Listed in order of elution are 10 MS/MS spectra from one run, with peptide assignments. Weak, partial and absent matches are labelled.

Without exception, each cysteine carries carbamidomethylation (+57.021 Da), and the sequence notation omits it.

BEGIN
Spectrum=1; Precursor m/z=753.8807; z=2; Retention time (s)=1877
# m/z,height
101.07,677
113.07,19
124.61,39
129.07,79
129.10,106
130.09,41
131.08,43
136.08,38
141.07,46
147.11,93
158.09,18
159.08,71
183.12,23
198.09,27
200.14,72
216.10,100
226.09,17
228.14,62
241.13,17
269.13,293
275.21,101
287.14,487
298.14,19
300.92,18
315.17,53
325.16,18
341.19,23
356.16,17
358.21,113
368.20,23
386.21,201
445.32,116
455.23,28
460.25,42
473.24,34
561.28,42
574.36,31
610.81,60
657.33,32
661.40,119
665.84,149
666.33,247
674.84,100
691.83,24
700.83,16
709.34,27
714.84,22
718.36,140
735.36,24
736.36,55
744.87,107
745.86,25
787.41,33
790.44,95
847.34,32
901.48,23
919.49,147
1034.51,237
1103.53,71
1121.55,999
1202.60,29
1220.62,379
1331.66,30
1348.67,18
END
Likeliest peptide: ASQVSDEESEGLKK
Assignment confidence: 99%
Elemental formula: C61H103N17O27
Error: +17.2 ppm
Species: Carnobacterium maltaromaticum
Measured neutral mass: 1505.747 Da
Fragment matches: 101.07 -> Imm-Q, 129.10 -> y1-H2O, 130.09 -> y1-NH3, 131.08 -> a2, 141.07 -> b2-H2O, 147.11 -> y1, 159.08 -> b2, 198.09 -> int(SQ-H2O), 200.14 -> int(QV-CO), 216.10 -> int(SQ), 228.14 -> int(QV), 269.13 -> b3-H2O, 275.21 -> y2, 287.14 -> b3, 315.17 -> int(SQV), 358.21 -> a4, 368.20 -> b4-H2O, 386.21 -> b4, 445.32 -> y4, 455.23 -> b5-H2O, 460.25 -> y8²⁺, 473.24 -> b5, 561.28 -> y10²⁺, 574.36 -> y5, 610.81 -> y11²⁺, 661.40 -> y6, 665.84 -> y12-H2O²⁺, 666.33 -> y12-NH3²⁺, 674.84 -> y12²⁺, 718.36 -> y13²⁺, 744.87 -> precursor-H2O²⁺, 790.44 -> y7, 901.48 -> y8-H2O, 919.49 -> y8, 1034.51 -> y9, 1103.53 -> y10-H2O, 1121.55 -> y10, 1202.60 -> y11-H2O, 1220.62 -> y11, 1331.66 -> y12-NH3, 1348.67 -> y12

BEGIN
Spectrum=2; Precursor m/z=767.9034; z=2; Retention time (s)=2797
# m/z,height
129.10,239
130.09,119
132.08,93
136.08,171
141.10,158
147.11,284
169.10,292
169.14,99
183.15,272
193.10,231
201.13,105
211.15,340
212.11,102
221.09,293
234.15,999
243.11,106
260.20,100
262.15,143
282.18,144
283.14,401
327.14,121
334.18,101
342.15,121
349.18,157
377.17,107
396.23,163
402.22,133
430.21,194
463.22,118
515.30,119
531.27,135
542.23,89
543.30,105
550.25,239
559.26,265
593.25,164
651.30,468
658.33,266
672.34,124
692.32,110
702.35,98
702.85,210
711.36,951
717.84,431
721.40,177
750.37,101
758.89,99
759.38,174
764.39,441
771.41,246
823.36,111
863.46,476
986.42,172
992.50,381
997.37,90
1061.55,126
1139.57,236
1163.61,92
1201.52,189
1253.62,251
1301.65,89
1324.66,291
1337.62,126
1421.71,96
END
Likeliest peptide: IPANFEVITSNN(+0.98)SK
Assignment confidence: 99%
Elemental formula: C67H107N17O24
Error: +16.1 ppm
Species: Carnobacterium maltaromaticum
Measured neutral mass: 1533.792 Da
Fragment matches: 129.10 -> y1-H2O, 130.09 -> y1-NH3, 141.10 -> int(PA-CO), 147.11 -> y1, 169.10 -> int(PA), 183.15 -> a2, 211.15 -> b2, 234.15 -> y2, 282.18 -> b3, 283.14 -> int(PAN), 349.18 -> y3, 396.23 -> b4, 430.21 -> int(PANF), 463.22 -> y4, 515.30 -> a5, 543.30 -> b5, 550.25 -> y5, 559.26 -> int(PANFE), 651.30 -> y6, 658.33 -> int(PANFEV), 672.34 -> b6, 702.35 -> y13-H2O²⁺, 702.85 -> y13-NH3²⁺, 711.36 -> y13²⁺, 759.38 -> precursor-NH3²⁺, 764.39 -> y7, 771.41 -> b7, 863.46 -> y8, 992.50 -> y9, 1139.57 -> y10, 1253.62 -> y11, 1301.65 -> b12, 1324.66 -> y12, 1421.71 -> y13

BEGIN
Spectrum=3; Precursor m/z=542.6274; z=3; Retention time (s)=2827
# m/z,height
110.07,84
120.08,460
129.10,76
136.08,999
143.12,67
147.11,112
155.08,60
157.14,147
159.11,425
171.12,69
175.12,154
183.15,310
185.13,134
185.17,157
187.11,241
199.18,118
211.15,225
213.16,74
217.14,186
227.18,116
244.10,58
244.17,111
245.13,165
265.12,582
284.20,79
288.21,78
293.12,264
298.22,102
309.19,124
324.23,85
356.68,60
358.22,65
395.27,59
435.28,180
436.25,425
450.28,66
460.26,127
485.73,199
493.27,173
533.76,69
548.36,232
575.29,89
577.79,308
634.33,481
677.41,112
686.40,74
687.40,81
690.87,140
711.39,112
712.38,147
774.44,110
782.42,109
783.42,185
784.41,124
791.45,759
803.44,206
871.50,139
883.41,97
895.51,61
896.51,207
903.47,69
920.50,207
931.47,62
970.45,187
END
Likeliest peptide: FPILAISGNHDSPTR via the M+1 peak
Assignment confidence: 99%
Elemental formula: C72H113N21O22
Species: Carnobacterium maltaromaticum
Measured neutral mass: 1624.860 Da (M+1 peak)
Fragment matches: 110.07 -> Imm-H, 120.08 -> Imm-F, 175.12 -> y1, 217.14 -> a2, 245.13 -> b2, 298.22 -> int(ILA), 324.23 -> int(PIL), 356.68 -> y6²⁺, 358.22 -> b3, 395.27 -> int(PILA), 460.26 -> y4, 485.73 -> y9²⁺, 493.27 -> y14³⁺, 533.76 -> y10-NH3²⁺, 575.29 -> y5, 577.79 -> y11²⁺, 634.33 -> y12²⁺, 690.87 -> y13²⁺, 883.41 -> y8, 895.51 -> b9-H2O, 896.51 -> b9-H2O M+1, 970.45 -> y9

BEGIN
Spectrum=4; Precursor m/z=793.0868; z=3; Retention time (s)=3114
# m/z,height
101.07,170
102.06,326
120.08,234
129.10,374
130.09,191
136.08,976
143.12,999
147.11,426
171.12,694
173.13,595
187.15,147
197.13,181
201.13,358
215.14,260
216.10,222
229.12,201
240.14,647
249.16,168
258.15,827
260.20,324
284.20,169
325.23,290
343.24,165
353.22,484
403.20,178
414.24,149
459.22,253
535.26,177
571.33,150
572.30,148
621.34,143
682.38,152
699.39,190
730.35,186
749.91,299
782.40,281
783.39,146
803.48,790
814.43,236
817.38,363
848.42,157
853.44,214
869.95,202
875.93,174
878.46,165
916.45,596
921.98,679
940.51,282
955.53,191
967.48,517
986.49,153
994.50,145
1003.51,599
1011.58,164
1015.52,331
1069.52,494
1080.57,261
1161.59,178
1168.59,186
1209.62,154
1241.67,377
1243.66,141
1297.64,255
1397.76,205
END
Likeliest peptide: GISIYSQETGVTEAHPGEFILK via the M+1 peak
Assignment confidence: 99%
Elemental formula: C107H166N26O35
Species: Carnobacterium maltaromaticum
Measured neutral mass: 2376.239 Da (M+1 peak)
Fragment matches: 101.07 -> Imm-Q, 102.06 -> Imm-E, 120.08 -> Imm-F, 129.10 -> y1-H2O, 130.09 -> y1-NH3, 136.08 -> Imm-Y, 143.12 -> a2, 147.11 -> y1, 171.12 -> b2, 173.13 -> int(IS-CO), 187.15 -> y3²⁺, 201.13 -> int(IS), 216.10 -> int(SQ), 240.14 -> b3-H2O, 258.15 -> b3, 260.20 -> y2, 353.22 -> b4-H2O, 621.34 -> b6, 699.39 -> y13²⁺, 749.91 -> y14²⁺, 803.48 -> y7, 814.43 -> y15²⁺, 869.95 -> y16-NH3²⁺, 878.46 -> y16²⁺, 921.98 -> y17²⁺, 994.50 -> y18-H2O²⁺, 1003.51 -> y18²⁺, 1011.58 -> y9, 1241.67 -> y11, 1397.76 -> y13

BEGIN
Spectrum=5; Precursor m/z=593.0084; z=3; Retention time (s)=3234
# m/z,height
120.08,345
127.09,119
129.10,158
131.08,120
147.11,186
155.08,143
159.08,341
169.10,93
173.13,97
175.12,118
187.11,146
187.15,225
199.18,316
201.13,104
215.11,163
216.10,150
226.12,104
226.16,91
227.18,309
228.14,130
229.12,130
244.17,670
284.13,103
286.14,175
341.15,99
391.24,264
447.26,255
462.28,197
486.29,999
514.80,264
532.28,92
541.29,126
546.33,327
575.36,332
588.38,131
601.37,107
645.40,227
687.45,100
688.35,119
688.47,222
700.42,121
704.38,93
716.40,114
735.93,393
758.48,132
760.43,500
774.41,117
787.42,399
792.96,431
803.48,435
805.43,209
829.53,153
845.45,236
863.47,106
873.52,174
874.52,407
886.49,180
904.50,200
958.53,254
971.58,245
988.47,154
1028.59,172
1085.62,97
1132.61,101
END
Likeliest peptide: VVTHD(-18.01)GITVLDVVSNVK
Assignment confidence: 45%
Other contenders: VVT(-18.01)HDGITVLDVVSNVK, 35%; VVTHDGIT(-18.01)VLDVVSNVK, 5%
These differ only in where the modification sits.
Species: Carnobacterium maltaromaticum
Measured neutral mass: 1776.003 Da
Fragment matches under the best match: 129.10 -> y1-H2O, 147.11 -> y1, 447.26 -> y4, 546.33 -> y5, 645.40 -> y6, 704.38 -> b7, 760.43 -> y7, 787.42 -> b8-H2O, 805.43 -> b8, 873.52 -> y8, 886.49 -> b9-H2O, 904.50 -> b9, 1132.61 -> b11

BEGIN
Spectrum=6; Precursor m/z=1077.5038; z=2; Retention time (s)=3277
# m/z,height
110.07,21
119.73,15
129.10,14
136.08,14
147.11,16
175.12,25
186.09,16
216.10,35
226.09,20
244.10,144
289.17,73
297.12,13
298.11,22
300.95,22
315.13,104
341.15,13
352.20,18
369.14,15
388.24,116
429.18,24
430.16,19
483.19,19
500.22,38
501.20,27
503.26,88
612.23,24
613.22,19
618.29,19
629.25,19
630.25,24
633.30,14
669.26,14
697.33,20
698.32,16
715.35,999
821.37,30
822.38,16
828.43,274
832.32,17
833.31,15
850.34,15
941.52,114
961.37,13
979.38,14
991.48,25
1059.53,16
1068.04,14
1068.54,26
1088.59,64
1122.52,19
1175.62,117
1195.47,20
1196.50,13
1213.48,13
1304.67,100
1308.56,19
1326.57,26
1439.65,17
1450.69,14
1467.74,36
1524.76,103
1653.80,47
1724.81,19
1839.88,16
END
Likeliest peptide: NEAN(+0.98)AEGYESFIIPDDVGGR
Assignment confidence: 98%
Elemental formula: C92H136N24O36
Error: +17.7 ppm
Species: Carnobacterium maltaromaticum
Measured neutral mass: 2152.993 Da
Fragment matches: 136.08 -> Imm-Y, 175.12 -> y1, 216.10 -> a2, 226.09 -> b2-H2O, 244.10 -> b2, 289.17 -> y3, 297.12 -> b3-H2O, 298.11 -> b3-NH3, 315.13 -> b3, 388.24 -> y4, 430.16 -> b4, 483.19 -> b5-H2O, 501.20 -> b5, 503.26 -> y5, 612.23 -> b6-H2O, 613.22 -> b6-NH3, 618.29 -> y6, 630.25 -> b6, 669.26 -> b7-H2O, 697.33 -> y7-H2O, 698.32 -> y7-NH3, 715.35 -> y7, 828.43 -> y8, 832.32 -> b8-H2O, 833.31 -> b8-NH3, 850.34 -> b8, 941.52 -> y9, 961.37 -> b9-H2O, 979.38 -> b9, 1088.59 -> y10, 1175.62 -> y11, 1195.47 -> b11-H2O, 1213.48 -> b11, 1304.67 -> y12, 1308.56 -> b12-H2O, 1326.57 -> b12, 1439.65 -> b13, 1467.74 -> y13, 1524.76 -> y14, 1653.80 -> y15, 1839.88 -> y17

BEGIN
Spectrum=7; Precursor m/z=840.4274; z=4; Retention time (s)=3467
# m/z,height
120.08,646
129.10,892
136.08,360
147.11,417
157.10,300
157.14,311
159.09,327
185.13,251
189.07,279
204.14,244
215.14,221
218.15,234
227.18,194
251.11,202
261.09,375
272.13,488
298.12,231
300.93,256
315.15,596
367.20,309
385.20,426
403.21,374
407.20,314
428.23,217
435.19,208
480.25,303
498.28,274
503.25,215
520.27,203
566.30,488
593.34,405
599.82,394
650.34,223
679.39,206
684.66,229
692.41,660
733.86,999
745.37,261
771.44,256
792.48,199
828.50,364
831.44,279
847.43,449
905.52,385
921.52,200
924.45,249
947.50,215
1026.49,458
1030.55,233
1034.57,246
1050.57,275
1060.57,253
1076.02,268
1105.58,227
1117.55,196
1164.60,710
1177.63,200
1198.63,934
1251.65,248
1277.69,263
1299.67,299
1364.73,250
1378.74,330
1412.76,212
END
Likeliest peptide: ALISAGHHYQDAMHSEVFGVTAENVVLDFAK via the M+2 peak
Assignment confidence: 90%
Elemental formula: C150H226N40O46S
Measured neutral mass: 3357.680 Da (M+2 peak)
Fragment matches: 120.08 -> Imm-F, 129.10 -> y1-H2O, 136.08 -> Imm-Y, 147.11 -> y1, 157.14 -> a2, 185.13 -> b2, 218.15 -> y2, 480.25 -> y4, 593.34 -> y5, 684.66 -> b19³⁺, 692.41 -> y6, 905.52 -> y8, 924.45 -> b17²⁺, 1026.49 -> b19²⁺, 1034.57 -> y9, 1076.02 -> b20²⁺, 1117.55 -> b21-H2O²⁺

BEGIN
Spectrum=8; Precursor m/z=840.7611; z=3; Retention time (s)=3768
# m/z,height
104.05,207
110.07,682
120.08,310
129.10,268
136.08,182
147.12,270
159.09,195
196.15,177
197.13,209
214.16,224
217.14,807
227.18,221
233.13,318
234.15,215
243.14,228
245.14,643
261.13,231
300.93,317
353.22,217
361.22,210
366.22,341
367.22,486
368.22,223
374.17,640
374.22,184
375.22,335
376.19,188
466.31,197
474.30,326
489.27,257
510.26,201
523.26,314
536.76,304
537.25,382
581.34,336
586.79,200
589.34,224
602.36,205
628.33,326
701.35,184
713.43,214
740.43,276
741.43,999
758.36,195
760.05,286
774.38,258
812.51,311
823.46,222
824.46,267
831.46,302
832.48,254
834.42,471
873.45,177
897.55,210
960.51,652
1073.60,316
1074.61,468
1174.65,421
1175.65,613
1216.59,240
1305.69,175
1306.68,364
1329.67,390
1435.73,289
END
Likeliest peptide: QIHEMLNSHVIDDLVTYFESK via the M+2 peak
Assignment confidence: 85%
Elemental formula: C112H172N28O36S
Species: Carnobacterium maltaromaticum
Measured neutral mass: 2519.261 Da (M+2 peak)
Fragment matches: 104.05 -> Imm-M, 110.07 -> Imm-H, 120.08 -> Imm-F, 129.10 -> y1-H2O, 136.08 -> Imm-Y, 147.12 -> y1, 214.16 -> a2, 234.15 -> y2, 510.26 -> y4, 536.76 -> b9-H2O²⁺, 537.25 -> b9-NH3²⁺, 586.79 -> b10-NH3²⁺, 758.36 -> b13-NH3²⁺, 774.38 -> y6, 834.42 -> precursor-NH3³⁺, 873.45 -> y7, 1216.59 -> y10, 1329.67 -> y11

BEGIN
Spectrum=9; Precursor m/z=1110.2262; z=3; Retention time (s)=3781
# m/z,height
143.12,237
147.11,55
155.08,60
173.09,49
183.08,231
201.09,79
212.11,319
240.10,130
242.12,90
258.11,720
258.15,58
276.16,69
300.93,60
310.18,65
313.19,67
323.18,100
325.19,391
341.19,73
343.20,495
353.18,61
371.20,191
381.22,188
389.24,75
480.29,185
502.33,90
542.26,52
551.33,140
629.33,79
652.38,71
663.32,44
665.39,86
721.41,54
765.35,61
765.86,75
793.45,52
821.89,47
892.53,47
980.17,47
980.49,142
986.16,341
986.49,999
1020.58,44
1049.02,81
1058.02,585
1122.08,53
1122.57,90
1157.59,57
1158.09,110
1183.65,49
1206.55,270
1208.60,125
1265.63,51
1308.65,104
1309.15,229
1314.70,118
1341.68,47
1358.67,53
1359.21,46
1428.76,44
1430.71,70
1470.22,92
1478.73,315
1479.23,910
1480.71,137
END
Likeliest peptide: EAGIPGSVSNTAGTFVCN(+0.98)HIMYQVQYLIEK via the M+1 peak
Assignment confidence: 80%
Other contenders: EAGIPGSVSN(+0.98)TAGTFVCNHIMYQVQYLIEK via the M+1 peak, 10%
Species: Carnobacterium maltaromaticum
Measured neutral mass: 3327.657 Da (M+1 peak)
Fragment matches under the best match: 147.11 -> y1, 173.09 -> a2, 183.08 -> b2-H2O, 201.09 -> b2, 240.10 -> b3-H2O, 242.12 -> int(PGS), 258.11 -> b3, 258.15 -> y2-H2O, 276.16 -> y2, 325.19 -> int(GIPG), 341.19 -> int(PGSV), 343.20 -> a4, 353.18 -> b4-H2O, 371.20 -> b4, 389.24 -> y3, 502.33 -> y4, 542.26 -> int(PGSVSN), 665.39 -> y5, 793.45 -> y6, 892.53 -> y7, 1020.58 -> y8, 1122.57 -> y18²⁺, 1158.09 -> y19²⁺, 1183.65 -> y9, 1208.60 -> y20²⁺, 1265.63 -> y21²⁺, 1309.15 -> y22²⁺, 1314.70 -> y10, 1358.67 -> y23²⁺, 1430.71 -> y25²⁺, 1470.22 -> y26-H2O²⁺, 1479.23 -> y26²⁺

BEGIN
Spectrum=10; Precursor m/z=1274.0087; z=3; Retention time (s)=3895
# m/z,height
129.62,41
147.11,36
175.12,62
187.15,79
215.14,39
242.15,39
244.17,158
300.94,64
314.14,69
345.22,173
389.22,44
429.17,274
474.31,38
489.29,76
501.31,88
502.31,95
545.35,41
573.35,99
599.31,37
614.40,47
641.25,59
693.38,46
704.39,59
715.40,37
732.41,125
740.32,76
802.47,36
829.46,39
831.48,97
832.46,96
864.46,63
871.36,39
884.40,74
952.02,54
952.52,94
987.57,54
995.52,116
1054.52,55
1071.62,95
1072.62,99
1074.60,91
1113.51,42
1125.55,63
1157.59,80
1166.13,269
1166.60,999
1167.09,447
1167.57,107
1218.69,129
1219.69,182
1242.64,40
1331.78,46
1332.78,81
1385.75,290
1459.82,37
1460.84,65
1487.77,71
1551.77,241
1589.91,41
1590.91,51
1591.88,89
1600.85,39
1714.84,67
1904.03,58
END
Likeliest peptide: QTIEDLKPEYVIIDSIQTMSQPDVSGVVGSVSQVR via the M+2 peak
Assignment confidence: 60%
Measured neutral mass: 3819.004 Da (M+2 peak)
Fragment matches: 175.12 -> y1, 693.38 -> y14²⁺, 715.40 -> b12²⁺, 732.41 -> y7, 831.48 -> y8, 987.57 -> y10, 1074.60 -> y11, 1385.75 -> y14, 1600.85 -> y16

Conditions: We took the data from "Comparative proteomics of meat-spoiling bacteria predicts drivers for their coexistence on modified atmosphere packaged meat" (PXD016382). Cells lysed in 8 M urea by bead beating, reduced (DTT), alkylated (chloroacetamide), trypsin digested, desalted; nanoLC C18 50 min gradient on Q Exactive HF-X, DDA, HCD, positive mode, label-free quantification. Sample details: material: bacterial cells; medium: meat simulation medium; time: exponential growth phase. Digestion enzyme: trypsin. The measurements used Q Exactive HF-X as the mass spectrometer and HCD for fragmentation.